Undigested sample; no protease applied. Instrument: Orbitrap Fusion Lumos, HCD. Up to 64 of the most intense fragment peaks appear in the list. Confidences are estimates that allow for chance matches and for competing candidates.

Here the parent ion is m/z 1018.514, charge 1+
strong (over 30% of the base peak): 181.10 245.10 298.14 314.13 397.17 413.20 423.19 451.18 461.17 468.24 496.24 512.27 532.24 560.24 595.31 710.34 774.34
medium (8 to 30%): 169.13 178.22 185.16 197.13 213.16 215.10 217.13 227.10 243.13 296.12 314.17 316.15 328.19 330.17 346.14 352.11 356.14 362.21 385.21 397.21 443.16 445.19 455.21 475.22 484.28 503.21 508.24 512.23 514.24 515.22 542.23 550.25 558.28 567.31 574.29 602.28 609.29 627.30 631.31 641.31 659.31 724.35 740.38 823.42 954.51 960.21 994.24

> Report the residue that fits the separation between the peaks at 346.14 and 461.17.
It works out to 115.03, which fits aspartate (D) (residue mass 115.03).

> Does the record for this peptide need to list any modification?
Yes. The peptide carries the following: oxidation on M1.

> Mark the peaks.
b2+ +M(+15.99)P (245.10), b3+ +T (346.14), b4+ +D (461.17), b5+ +V (560.24), b6+ +V (659.31), b7+ +D (774.34), b2-CH4SO+ (181.10), b4-CH4SO+ (397.17), b4-H2O+ (443.16), b5-CH4SO+ (496.24), b5-H2O+ (542.23), b6-CH4SO+ (595.31), b7-CH4SO+ (710.34), b8-CH4SO+ (823.42), a5+ (532.24), a6+ (631.31), precursor-CH4SO+ (954.51), int. PTD-H2O (296.12), int. TDV-H2O (298.14), int. PTD (314.13), int. DVV (314.17), int. TDV (316.15), int. VDL (328.19), int. PTDV (413.20), int. PTDVV (512.27), int. PTDVVD (627.30)

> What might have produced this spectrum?
M(+15.99)PTDVVDLL [very high]

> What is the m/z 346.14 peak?
The ion observed at m/z 346.14 is b3+. It represents the first 3 residues (MPT), charge 1+.

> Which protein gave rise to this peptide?
WD repeat-containing protein 7 (WDR7, Q9Y4E6), residues 1317 to 1325.